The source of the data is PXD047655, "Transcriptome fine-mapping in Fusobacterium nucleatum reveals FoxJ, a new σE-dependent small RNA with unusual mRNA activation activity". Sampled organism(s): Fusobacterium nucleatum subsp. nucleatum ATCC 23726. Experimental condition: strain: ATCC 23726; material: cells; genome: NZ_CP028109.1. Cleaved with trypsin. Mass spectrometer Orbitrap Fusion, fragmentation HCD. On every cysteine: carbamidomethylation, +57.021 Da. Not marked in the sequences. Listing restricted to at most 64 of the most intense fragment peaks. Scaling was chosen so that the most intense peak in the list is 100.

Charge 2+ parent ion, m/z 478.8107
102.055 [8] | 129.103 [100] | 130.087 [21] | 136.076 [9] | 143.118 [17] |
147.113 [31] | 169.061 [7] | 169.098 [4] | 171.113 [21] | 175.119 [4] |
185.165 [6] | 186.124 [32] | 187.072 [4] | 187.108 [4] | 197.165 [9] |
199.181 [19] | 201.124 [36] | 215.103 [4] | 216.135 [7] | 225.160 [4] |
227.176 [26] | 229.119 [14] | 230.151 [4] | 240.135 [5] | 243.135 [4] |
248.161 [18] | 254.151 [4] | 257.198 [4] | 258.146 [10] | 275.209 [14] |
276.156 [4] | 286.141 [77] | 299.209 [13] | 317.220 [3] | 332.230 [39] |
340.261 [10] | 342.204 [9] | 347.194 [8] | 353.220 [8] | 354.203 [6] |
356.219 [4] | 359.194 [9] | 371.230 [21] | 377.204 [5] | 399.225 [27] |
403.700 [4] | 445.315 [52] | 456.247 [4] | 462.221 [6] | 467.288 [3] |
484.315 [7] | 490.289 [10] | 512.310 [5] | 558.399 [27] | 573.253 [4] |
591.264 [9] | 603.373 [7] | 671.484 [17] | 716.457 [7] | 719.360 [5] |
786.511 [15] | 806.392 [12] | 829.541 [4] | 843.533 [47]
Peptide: LGDLILGKK - almost certain
PTMs: none
Formula: C44H81N11O12
Intensity explained: 76%
Backbone bonds with an ion: 8 of 8
Order taken from the database: none
Fragment ions: 129.103 y(1)-H2O, 130.087 y(1)-NH3, 143.118 a(2), 147.113 y(1), 171.113 b(2), 186.124 int. GK, 199.181 int. LI-CO, 201.124 int. DL-CO, 227.176 int. LI, 229.119 int. DL, 257.198 y(2)-H2O, 258.146 a(3), 275.209 y(2), 286.141 b(3), 299.209 int. LGK, 332.230 y(3), 340.261 int. LIL, 342.204 int. DLI, 371.230 a(4), 399.225 b(4), 445.315 y(4), 484.315 a(5), 512.310 b(5), 558.399 y(5), 671.484 y(6), 786.511 y(7), 843.533 y(8)